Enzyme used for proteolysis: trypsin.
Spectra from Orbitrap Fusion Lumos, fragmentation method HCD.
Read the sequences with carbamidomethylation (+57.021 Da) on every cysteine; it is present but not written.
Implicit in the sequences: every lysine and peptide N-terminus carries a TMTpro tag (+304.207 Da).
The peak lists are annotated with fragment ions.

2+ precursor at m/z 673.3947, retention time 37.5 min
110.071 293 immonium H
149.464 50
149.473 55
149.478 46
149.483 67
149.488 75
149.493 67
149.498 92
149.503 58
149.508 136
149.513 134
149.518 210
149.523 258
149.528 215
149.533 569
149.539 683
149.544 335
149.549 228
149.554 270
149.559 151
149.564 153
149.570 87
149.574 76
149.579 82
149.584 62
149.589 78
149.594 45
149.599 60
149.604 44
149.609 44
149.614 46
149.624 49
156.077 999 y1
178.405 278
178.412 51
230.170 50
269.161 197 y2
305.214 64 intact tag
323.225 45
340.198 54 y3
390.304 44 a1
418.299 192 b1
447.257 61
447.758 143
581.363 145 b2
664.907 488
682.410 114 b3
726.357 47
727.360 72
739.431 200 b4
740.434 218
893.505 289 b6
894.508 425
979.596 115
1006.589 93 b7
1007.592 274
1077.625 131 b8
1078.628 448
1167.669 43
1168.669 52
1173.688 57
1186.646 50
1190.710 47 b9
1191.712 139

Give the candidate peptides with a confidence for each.
LYTGPGLAIH
Assignment confidence: secure

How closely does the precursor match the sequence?
The error is +1.6 ppm relative to the theoretical m/z of 673.3936.

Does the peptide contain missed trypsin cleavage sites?
No site was missed.